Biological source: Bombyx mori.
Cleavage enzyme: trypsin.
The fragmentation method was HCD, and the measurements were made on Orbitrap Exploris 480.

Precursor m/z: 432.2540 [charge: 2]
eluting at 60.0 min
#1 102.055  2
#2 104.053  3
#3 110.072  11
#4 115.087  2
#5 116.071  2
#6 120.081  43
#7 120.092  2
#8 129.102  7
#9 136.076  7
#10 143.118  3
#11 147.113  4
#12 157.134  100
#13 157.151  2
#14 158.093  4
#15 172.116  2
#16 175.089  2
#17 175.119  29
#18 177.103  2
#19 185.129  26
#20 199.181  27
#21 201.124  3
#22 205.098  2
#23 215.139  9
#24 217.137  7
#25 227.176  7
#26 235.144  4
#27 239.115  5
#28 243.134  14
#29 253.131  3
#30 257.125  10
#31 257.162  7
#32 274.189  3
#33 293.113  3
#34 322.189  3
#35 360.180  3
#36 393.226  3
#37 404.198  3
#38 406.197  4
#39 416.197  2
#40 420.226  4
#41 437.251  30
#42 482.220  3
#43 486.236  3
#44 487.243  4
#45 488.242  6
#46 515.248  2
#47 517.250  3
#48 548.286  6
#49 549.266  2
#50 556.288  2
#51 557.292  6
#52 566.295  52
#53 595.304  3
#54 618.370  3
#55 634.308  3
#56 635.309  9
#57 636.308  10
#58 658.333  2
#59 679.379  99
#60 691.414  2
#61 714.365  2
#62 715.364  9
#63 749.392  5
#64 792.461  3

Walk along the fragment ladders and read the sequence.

Precursor record: m/z 432.2540 | charge 2+ | neutral mass 862.493 Da.

Reading from the C-terminal end, the y series starts at water plus a proton (19.018):
y1 175.119: +156.101 = R
y2 274.189: +99.070 = V
y3 437.251: +163.062 = Y
y4 566.295: +129.044 = E
y5 679.379: +113.084 = L/I
y6 792.461: +113.082 = L/I
The last y ion falls 71.04 short of MH+, which corresponds to A

Peptide matched to the spectrum: AIIEYVR, computed mass 862.491 Da. The ladders do not distinguish L from I.

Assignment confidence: 99%
Fragment matches: 102.06 imm(E); 136.08 imm(Y); 157.13 a2; 158.09 y1-NH3; 175.12 y1; 185.13 b2; 199.18 int(II-CO); 215.14 int(IE-CO); 227.18 int(II); 243.13 int(IE); 257.16 y2-NH3; 274.19 y2; 293.11 int(EY); 406.20 int(IEY); 420.23 y3-NH3; 437.25 y3; 548.29 y4-H2O; 549.27 y4-NH3; 566.30 y4; 679.38 y5; 792.46 y6